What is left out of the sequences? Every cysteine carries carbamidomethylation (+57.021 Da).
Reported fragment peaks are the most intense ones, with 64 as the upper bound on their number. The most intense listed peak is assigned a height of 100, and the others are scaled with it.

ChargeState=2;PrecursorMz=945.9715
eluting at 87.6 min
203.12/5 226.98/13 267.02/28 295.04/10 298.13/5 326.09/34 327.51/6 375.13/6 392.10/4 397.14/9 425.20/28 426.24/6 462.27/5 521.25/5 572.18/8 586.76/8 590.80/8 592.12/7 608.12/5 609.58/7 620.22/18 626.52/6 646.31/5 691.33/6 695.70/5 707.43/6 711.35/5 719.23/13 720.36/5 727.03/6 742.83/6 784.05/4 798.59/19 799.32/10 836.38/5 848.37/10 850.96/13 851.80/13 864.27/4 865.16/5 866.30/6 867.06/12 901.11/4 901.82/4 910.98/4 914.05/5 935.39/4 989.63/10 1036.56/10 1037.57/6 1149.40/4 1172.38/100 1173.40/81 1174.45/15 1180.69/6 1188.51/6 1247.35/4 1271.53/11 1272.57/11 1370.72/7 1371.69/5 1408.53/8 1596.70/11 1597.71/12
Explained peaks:
mz,ion
267.02,a2
295.04,b2
375.13,y3
392.10,b3
425.20,y8 2+
462.27,y4
521.25,b4
586.76,y11 2+
592.12,a5
620.22,b5
646.31,y6
691.33,a6
719.23,b6
720.36,b6 iso1
799.32,y15 2+ or b7-NH3
848.37,y8
1172.38,y11
1173.40,y11 iso1
1271.53,y12
1272.57,y12 iso1
1370.72,y13
1371.69,y13 iso1
1596.70,y15
1597.71,y15 iso1
Proposed sequence: M(ox)FPEVVPQVSDALSPMK
Confidence: secure
Formula: C84H135N19O26S2; Monoisotopic mass: 1889.9267 Da; Share of listed intensity explained: 57%; Bonds covered: 9 of 16; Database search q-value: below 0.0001; Protein match: 4Fe-4S binding domain protein (HMPREF0389_01130, D6GSP3); Position in protein: 309-325; Observed mass: 1889.928 Da; Order taken from the database: M1-F2, P7-V9, S10-D11, A12-L13, P15-K17

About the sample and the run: Sample organism: Filifactor alocis. Plate-grown cells (FAA, anaerobic, 3 days) suspended in PBS, digested with PreOmics iST kit; nano-LC C18 (EASY-Spray) 110 min gradient, Orbitrap Fusion DDA, HCD ion trap MS/MS; pooled reference sample for Progenesis label-free quantification. Experimental condition: material: cells; medium: fastidious anaerobe agar; time: 3 days; extract: tryptic digest (PreOmics iST). The proteins were cleaved with trypsin. Instrument: Orbitrap Fusion (fragmentation by HCD). Expect fragment mass errors of up to 0.5 m/z.